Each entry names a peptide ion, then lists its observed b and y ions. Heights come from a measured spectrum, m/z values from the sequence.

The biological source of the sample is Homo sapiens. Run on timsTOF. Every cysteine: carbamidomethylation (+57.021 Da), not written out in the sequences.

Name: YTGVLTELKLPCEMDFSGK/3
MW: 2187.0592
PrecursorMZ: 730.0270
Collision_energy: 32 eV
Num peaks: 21
265.118 55 b2
421.208 46 b4
438.235 49 y4
534.292 67 b5
535.718 99 y9(2+)
553.262 28 y5
592.260 98 y10(2+)
656.307 94 y11(2+)
684.302 45 y6
712.849 76 y12(2+)
764.383 98 b7
827.894 88 y14(2+)
877.467 27 b8
884.436 25 y15(2+)
933.971 36 y16(2+)
949.457 74 b16(2+)
962.481 55 y17(2+)
992.973 100 b17(2+)
1013.005 48 y18(2+)
1070.428 50 y9
1118.646 9 b10

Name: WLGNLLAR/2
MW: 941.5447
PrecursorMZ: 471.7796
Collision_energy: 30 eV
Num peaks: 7
300.171 21 b2
357.192 23 b3
359.240 25 y3
472.324 26 y4
586.367 25 y5
643.389 100 y6
756.473 25 y7

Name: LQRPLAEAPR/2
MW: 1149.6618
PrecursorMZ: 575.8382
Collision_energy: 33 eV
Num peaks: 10
242.150 72 b2
343.209 51 y3
398.251 42 b3
543.289 22 y5
608.388 65 b5
656.373 35 y6
753.425 100 y7
808.468 59 b7
879.505 32 b8
976.557 55 b9

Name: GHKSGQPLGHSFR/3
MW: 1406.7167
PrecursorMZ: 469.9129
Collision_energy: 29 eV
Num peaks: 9
298.151 58 b6(2+)
409.219 100 y3
410.215 53 b4
471.251 56 y8(2+)
500.260 35 b10(2+)
595.295 62 b6
603.300 85 y5
607.325 75 y11(2+)
813.437 75 y7

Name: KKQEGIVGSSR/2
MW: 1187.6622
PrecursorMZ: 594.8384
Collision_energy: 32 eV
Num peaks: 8
385.256 85 b3
505.273 55 y5
571.320 87 b5
618.357 100 y6
675.378 44 y7
783.472 40 b7
804.421 25 y8
932.480 96 y9

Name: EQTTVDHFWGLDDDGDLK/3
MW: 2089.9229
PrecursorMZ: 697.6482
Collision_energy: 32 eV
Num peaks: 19
258.108 36 b2
260.197 39 y2
375.224 43 y3
406.183 33 b7(2+)
432.245 38 y4
547.272 51 y5
662.299 30 y6
709.323 29 y12(2+)
766.836 39 y13(2+)
772.836 37 b13(2+)
777.326 43 y7
811.358 25 b7
816.370 34 y14(2+)
866.894 100 y15(2+)
890.410 32 y8
917.418 30 y16(2+)
947.432 29 y9
1133.511 27 y10
1201.527 22 b10

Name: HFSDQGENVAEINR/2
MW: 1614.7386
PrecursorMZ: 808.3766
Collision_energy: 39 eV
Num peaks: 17
285.135 82 b2
372.167 58 b3
402.246 53 y3
487.194 39 b4
531.289 66 y4
602.326 39 y5
615.252 100 b5
701.394 77 y6
801.316 79 b7
815.437 32 y7
915.359 32 b8
944.480 24 y8
1001.501 58 y9
1014.428 64 b9
1214.507 34 b11
1244.587 56 y11
1331.619 40 y12

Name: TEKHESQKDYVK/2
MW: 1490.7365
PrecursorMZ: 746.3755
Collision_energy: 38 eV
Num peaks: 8
246.181 71 y2
625.294 100 b5
652.366 81 y5
840.385 75 b7
867.457 76 y7
996.500 19 y8
1083.506 10 b9
1133.559 23 y9

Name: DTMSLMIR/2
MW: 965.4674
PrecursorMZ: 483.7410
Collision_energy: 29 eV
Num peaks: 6
419.243 51 y3
435.154 37 b4
532.328 92 y4
619.360 98 y5
750.400 100 y6
851.448 15 y7

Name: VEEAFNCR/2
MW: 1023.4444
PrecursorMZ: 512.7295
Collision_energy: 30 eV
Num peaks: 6
358.161 95 b3
449.193 62 y3
596.261 57 y4
667.298 33 y5
796.341 100 y6
925.383 30 y7

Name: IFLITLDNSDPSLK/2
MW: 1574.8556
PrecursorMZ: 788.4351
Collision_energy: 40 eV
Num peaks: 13
261.160 44 b2
374.244 94 b3
444.282 100 y4
487.328 45 b4
559.309 74 y5
588.376 38 b5
646.341 36 y6
760.384 45 y7
875.411 49 y8
988.495 56 y9
1089.542 55 y10
1202.626 48 y11
1315.710 51 y12

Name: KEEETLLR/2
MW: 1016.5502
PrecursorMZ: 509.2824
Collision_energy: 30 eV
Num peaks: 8
387.187 30 b3
502.335 51 y4
617.278 33 b5
631.377 36 y5
730.362 13 b6
760.420 18 y6
843.446 45 b7
889.463 100 y7

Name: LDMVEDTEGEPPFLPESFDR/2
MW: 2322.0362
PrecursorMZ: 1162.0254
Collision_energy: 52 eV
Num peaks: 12
229.118 70 b2
360.159 71 b3
588.270 58 b5
653.289 86 y5
703.297 52 b6
750.342 31 y6
804.344 64 b7
863.426 67 y7
933.387 41 b8
990.408 11 b9
1119.451 100 b10
1204.600 66 y10

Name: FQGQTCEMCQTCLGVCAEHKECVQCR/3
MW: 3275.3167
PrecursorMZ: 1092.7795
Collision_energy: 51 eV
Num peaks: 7
333.156 74 b3
461.214 29 b4
562.262 24 b5
738.811 74 y11(2+)
816.856 84 y13(2+)
1147.981 100 y18(2+)
1358.038 47 y21(2+)